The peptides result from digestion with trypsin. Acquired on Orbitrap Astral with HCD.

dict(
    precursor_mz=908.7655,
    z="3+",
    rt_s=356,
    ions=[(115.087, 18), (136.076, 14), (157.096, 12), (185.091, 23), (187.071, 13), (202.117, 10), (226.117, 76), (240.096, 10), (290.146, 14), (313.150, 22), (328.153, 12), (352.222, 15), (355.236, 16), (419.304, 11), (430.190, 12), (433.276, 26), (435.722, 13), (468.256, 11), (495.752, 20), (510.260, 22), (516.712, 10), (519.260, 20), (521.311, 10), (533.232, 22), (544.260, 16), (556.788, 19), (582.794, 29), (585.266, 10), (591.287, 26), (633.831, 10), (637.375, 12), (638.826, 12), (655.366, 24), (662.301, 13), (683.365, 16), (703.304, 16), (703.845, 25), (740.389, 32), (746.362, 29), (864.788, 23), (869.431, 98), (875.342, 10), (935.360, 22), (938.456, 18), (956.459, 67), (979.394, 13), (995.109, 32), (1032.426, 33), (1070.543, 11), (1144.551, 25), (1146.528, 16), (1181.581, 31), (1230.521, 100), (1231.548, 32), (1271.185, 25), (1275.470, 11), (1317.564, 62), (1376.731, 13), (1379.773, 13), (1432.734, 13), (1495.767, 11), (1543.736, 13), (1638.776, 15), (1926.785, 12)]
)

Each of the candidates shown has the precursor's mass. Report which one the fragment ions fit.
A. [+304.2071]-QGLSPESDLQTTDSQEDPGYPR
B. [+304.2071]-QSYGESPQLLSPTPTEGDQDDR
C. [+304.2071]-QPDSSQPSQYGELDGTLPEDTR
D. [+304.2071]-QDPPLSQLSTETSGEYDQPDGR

Answer: B ([+304.2071]-QSYGESPQLLSPTPTEGDQDDR). Matching b and y ions: 2 for A, 15 for B, 2 for C and 3 for D.

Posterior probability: 99%
Interpreted peaks: y11+ 1230.521 | b5+ 869.431 | int PQ 226.117 | b6+ 956.459 | y12+ 1317.564 | y9+ 1032.426 | b4+ 740.389 | b8+ 1181.581 | b1+ 433.276 | a3+ 655.366 | int SP 185.091 | int SPQ 313.150 | y8+ 935.360 | y4+ 533.232 | b6-H2O+ 938.456 | y21++ 1146.528 | int QLL 355.236 | b3+ 683.365 | immonium Y 136.076 | y2+ 290.146 | y14+ 1543.736 | int GE 187.071 | int SP-CO 157.096 | int PTE 328.153 | y9++ 516.712